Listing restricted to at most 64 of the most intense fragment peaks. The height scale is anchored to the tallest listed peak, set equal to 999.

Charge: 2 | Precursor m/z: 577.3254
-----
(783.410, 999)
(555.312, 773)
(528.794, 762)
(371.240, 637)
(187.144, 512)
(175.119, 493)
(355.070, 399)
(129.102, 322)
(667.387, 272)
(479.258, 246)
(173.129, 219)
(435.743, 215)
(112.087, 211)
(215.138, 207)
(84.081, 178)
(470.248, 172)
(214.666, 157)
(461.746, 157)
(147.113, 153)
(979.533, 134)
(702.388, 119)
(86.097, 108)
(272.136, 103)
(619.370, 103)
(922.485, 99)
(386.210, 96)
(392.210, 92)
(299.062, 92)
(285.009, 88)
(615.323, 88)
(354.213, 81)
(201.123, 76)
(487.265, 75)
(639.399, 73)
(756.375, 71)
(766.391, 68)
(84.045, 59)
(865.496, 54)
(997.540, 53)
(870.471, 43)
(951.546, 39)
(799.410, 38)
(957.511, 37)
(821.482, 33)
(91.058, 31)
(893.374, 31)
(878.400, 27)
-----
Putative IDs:
* TLRPAGAPTNR, 99%
Mods: none
Theoretical neutral mass: 1152.6364 Da
Share of listed intensity explained: 49%
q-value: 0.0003
From protein: Krueppel-like factor 4 (Klf4, Q60793)
Organism: Mus musculus
Neutral mass: 1152.636 Da
Order not fixed by the main ion series: T1-L2, P4-A5, G6-A7, P8-T9
Fragment ions:
* 175.119 = y1
* 487.265 = y4
* 615.323 = y6
* 783.410 = y8
* 392.210 = y8^2
* 215.138 = b2
* 371.240 = b3
* 667.387 = b7
* 865.496 = b9
* 979.533 = b10
* 272.136 = y2-17
* 766.391 = y8-17
* 922.485 = y9-17
* 461.746 = y9-17^2
* 354.213 = b3-17
* 187.144 = a2
* 639.399 = a7
* 86.097 = L/I immonium
* 112.087 = R-17 immonium

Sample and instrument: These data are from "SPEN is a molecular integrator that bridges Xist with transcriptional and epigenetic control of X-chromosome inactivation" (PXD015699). This sample is of Mus musculus origin. Experimental condition: material: nuclear extract; extract: GFP-trap immunoprecipitate. The protein sample was treated with trypsin for digestion. The instrument was Q Exactive HF-X, and the fragmentation method was HCD.